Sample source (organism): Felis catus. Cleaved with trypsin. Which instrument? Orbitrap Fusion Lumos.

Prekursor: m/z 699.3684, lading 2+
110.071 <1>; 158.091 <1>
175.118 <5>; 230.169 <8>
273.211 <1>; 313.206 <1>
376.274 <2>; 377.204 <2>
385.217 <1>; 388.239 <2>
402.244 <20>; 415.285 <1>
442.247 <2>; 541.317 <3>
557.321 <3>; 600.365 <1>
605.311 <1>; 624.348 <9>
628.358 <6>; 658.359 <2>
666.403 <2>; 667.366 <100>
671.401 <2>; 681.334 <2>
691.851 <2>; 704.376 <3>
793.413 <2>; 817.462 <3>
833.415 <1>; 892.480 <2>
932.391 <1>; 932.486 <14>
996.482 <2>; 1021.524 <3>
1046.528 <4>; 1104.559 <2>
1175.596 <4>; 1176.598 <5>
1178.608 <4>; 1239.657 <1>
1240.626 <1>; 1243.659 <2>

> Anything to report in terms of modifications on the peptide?
Yes, namely a TMT 6/10/11-plex tag on the N-terminus and oxidation on M1.

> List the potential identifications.
(+229.16)-M(+15.99)EVYLDGGIR
Assignment confidence: very strong

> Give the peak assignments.
y1-17	158.091
y1	175.118
intact tag	230.169
b1	377.204
y4-17	385.217
y4	402.244
b2-64	442.247
b3-64	541.317
b3	605.311
prec-64(2+)	667.366
b4-64	704.376
y7	793.413
b5-64	817.462
y8	892.480
b6-64	932.486
b6	996.482
y9	1021.524
b8-64	1046.528

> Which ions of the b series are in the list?
b1, b3 and b6.

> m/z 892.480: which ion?
mz=892.480; ion=y8; description=the last 8 residues (VYLDGGIR), charge 1+